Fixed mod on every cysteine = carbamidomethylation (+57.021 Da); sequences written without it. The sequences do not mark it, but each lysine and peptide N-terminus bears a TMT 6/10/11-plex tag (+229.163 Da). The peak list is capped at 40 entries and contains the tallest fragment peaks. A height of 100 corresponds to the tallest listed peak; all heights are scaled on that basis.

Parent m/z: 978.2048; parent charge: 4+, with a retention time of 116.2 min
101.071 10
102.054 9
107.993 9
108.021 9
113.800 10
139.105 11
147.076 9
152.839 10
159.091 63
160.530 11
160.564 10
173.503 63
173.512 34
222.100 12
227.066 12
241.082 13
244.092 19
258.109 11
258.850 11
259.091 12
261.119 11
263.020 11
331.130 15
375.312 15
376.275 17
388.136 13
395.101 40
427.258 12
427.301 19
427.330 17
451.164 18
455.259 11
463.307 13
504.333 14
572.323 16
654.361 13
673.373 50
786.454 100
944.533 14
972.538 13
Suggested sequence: DNLTLWTSDMQGDGEEQNKEALQDVEDENQ [60%]; else anything else [40%]
Labelled peaks:
  147.076 y(1)
  261.119 y(2)
  572.323 b(3)
  673.373 b(4)
  786.454 b(5)
  972.538 b(6)
  244.092 y(2)-NH3
  944.533 a(6)
  101.071 imm. Q
  102.054 imm. E
  159.091 imm. W

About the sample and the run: Sample species: Homo sapiens. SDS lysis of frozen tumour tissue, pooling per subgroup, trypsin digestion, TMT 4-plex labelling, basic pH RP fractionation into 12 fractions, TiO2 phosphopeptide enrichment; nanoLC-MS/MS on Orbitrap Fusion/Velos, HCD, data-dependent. The sample: material: pituitary tumour tissue; clinical group: non-functioning pituitary tumour; extract: TiO2 phosphopeptide enrichment; tmt channels: non-invasive/non-recurrent (126), invasive (127, 129), recurrent (130); fraction: bRPLC fraction 12. Digestion was done with trypsin. Fragmentation = HCD.